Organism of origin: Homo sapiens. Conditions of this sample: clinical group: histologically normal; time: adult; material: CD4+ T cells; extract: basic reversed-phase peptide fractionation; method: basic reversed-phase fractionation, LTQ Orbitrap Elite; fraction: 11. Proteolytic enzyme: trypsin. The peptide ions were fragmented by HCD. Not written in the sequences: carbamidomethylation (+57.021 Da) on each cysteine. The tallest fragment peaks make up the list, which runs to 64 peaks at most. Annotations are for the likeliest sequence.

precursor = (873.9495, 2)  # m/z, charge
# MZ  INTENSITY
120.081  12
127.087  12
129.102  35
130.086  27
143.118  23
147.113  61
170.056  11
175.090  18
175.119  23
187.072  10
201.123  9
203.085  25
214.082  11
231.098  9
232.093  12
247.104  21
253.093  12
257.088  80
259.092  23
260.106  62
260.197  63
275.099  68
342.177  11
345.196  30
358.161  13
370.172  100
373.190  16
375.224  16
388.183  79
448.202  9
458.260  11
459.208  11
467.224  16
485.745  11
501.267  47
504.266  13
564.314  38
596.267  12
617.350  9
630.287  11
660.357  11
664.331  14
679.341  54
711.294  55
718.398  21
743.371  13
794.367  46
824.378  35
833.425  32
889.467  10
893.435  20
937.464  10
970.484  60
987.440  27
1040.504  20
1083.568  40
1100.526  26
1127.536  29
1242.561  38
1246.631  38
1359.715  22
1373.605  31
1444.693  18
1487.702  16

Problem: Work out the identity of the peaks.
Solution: b4-H2O at 370.172, b3-H2O at 257.088, b4 at 388.183, b3 at 275.099, y2 at 260.197, y1 at 147.113, y8 at 970.484, b5 at 501.267, y9 at 1083.568, y10 at 1246.631, y1-H2O at 129.102, y7 at 833.425, y1-NH3 at 130.086, y11 at 1359.715, a3 at 247.104, y6 at 718.398, int LHDT at 467.224, y3 at 375.224, b13 at 1487.702, b6 at 664.331, int LED at 358.161, y4 at 504.266, int HD at 253.093, int DTLE at 459.208, b2-H2O at 170.056, y8++ at 485.745, int SL at 201.123, y5 at 617.350

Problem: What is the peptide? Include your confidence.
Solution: (+43.01)-SGSLLYLHDTLEDIK
Estimated confidence: 99%
Other contenders: none